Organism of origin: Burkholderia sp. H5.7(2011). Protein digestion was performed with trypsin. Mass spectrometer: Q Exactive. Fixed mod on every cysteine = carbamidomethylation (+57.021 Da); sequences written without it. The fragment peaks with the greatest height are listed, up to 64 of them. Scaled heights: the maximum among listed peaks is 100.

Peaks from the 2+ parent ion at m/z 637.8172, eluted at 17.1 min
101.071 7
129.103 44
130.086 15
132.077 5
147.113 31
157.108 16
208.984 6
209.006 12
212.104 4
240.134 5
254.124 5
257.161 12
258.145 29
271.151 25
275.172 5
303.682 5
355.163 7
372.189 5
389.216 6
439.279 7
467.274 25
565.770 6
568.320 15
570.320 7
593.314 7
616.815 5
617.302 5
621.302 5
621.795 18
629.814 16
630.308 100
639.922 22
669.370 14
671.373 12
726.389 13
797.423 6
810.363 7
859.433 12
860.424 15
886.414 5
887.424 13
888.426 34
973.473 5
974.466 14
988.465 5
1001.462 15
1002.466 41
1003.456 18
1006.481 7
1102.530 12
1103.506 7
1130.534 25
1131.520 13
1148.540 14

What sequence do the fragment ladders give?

The precursor's neutral mass is 1273.620 Da, given m/z 637.8172 and charge 2+.

y-ion ladder, read starting at the C-terminus, from H2O plus a proton (19.018):
y1 147.113: +128.095 = K
y2 275.172: +128.059 = Q
y3 389.216: +114.044 = N
Interval from the last y ion to the full peptide (MH+): 885.41 = a stretch of undetermined residues

b ions read from the N-terminal end; the starting point is a proton (1.007):
b2 271.151: +270.144 = maybe N + R; order not shown
b4 467.274: +196.123 = maybe P + V; order not shown
b5 568.320: +101.046 = T
b6 669.370: +101.050 = T
b7 726.389: +57.019 = G
b8 886.414: +160.025 = C(+57.02)
Gap between the last b ion and the whole peptide (MH+, less water): 370.20 = a stretch of undetermined residues

The steps fix <gap 270.144><gap 196.123>TTGCNQK, where a mass stands for residues that they leave open.

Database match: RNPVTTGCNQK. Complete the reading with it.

The gap of 270.144 is RN, calculated 270.144.
The gap of 196.123 is PV, calculated 196.121.
Whole peptide: calculated 1273.620 Da, measured 1273.620.

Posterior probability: 99%
Annotation:
y1	147.113
y2	275.172
y3	389.216
b2	271.151
b4	467.274
b5	568.320
b6	669.370
b7	726.389
b8	886.414
y1-H2O	129.103
y1-NH3	130.086
y2-H2O	257.161
y2-NH3	258.145
y3-NH3	372.189
b2-NH3	254.124
a4	439.279
imm Q	101.071